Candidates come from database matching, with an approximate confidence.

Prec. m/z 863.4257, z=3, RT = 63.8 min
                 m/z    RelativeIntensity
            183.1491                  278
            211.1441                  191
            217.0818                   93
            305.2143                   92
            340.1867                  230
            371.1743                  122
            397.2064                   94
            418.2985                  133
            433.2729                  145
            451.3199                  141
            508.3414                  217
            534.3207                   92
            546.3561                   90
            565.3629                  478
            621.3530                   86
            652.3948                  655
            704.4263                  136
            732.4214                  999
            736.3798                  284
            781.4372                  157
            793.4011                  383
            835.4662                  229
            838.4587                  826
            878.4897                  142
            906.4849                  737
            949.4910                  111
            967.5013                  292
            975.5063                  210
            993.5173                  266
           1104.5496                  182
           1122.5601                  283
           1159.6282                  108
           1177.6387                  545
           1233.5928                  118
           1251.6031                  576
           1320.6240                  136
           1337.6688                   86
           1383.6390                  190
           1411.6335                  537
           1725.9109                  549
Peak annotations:
y1 451.3199
y2 508.3414
y3 565.3629
y4 652.3948
y5 781.4372
y6 838.4587
y7 967.5013
y9 1177.6387
y10 1337.6688
b1 433.2729
b2 534.3207
b3 621.3530
b4 736.3798
b5 793.4011
b6 906.4849
b7 993.5173
b8 1122.5601
b9 1251.6031
b10 1411.6335
y7-H2O 949.4910
y9-H2O 1159.6282
b7-H2O 975.5063
b8-H2O 1104.5496
b9-H2O 1233.5928
a6 878.4897
a10 1383.6390
internal PL-CO 183.1491
internal PL 211.1441
internal SE 217.0818
internal PLE 340.1867
internal C(cam)PL 371.1743
internal PLEG 397.2064
tag ion 305.2143
First choice: (tmtpro)-QTSDGLSEEC(cam)PLEGESGGK(tmtpro) - 99%
Chemical formula: C94[13C]14H176N24[15N]4O42S; Calculated monoisotopic mass: 2587.2569 Da; Error: -0.6 ppm; Explained intensity: 80%; Bonds covered: 17 of 18; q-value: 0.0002

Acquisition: Origin (species): Rattus norvegicus. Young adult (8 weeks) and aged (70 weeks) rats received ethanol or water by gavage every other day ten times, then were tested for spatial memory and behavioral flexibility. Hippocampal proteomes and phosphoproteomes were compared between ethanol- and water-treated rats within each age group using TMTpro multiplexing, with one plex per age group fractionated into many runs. Cleavage enzyme: trypsin. Acquisition instrument: Q Exactive HF.